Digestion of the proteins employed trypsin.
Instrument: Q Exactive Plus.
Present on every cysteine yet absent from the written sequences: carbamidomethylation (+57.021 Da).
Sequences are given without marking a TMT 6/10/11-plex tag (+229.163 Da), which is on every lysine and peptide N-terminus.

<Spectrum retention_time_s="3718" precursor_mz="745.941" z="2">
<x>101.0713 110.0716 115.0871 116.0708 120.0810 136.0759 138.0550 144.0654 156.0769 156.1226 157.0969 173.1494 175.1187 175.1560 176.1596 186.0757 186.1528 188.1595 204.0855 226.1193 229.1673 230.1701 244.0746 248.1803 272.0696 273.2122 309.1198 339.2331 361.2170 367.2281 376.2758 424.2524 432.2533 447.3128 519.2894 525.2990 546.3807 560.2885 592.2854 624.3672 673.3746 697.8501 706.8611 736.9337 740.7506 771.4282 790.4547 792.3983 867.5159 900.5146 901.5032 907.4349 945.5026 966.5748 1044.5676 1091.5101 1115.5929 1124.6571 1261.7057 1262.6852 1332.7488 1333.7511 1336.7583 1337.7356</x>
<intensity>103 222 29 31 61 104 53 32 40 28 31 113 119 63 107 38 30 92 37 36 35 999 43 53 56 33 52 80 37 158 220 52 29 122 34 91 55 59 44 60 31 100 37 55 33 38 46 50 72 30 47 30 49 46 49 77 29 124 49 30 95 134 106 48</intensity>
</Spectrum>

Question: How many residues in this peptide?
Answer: Its length is 10 residues.

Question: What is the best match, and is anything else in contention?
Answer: HGTVSSFVAK
Chance of being right: 99%
Competing matches: none found

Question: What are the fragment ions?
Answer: 230.17 [cleaved tag], 110.07 [immonium H], 376.28 [y_1], 367.23 [b_1], 1124.66 [y_9], 447.31 [y_2], 525.30 [b_3], 339.23 [a_1], 867.52 [y_6], 120.08 [immonium F], 624.37 [b_4], 736.93 [parent-H2O²⁺], 546.38 [y_3], 424.25 [b_2], 945.50 [b_7], 1044.57 [b_8], 966.57 [y_7], 1115.59 [b_9]